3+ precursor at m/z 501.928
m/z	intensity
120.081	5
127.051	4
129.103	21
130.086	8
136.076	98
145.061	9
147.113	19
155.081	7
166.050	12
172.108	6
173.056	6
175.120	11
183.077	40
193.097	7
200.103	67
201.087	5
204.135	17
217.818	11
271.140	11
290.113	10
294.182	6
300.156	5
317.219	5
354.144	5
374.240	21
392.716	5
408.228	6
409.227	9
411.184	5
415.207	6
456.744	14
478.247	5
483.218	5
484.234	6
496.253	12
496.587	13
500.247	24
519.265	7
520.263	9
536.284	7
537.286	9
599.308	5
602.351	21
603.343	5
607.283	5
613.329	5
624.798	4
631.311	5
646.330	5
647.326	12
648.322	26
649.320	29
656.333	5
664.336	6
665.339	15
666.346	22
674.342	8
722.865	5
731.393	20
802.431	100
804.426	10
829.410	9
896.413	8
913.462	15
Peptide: RVEDLQREMATR
Probability: 0.90
PTMs: none
Monoisotopic mass: 1502.7624 Da
Species: Mus musculus
Residues whose order the peaks leave open: E3-D4, Q6-R7, M9-T11
Matched peaks:
mz,ion
120.081,b2-NH3 2+
175.120,y1
478.247,y4
483.218,b4-NH3
496.253,precursor-NH3 3+
496.587,precursor-NH3 3+ 13C
500.247,b4
607.283,y5
613.329,b5
624.798,y10 2+
656.333,b11-H2O 2+
665.339,b11 2+
674.342,y11 2+
Apparently also in the isolation window: AQAEVEGLGK (2+, m/z 501.27): y1 147.113, b2 200.103, y2 204.135, b3 271.140, y3 317.219, y4 374.240, y6 602.351, y7 731.393, y8 802.431

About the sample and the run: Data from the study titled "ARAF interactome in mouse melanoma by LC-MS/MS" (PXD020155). The sample was taken from Mus musculus. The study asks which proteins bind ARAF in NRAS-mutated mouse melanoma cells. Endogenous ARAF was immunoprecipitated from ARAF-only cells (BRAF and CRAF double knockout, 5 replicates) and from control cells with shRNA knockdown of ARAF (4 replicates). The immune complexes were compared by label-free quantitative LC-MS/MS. Experimental condition: strain: NRAS-mutated mouse melanoma cells; material: cultured melanoma cells; medium: HAM F-12 with 10% fetal bovine serum; extract: anti-ARAF immunoprecipitation, on-bead tryptic digest. Proteolysis was carried out with trypsin. Instrument = Q Exactive HF-X; fragmentation = HCD.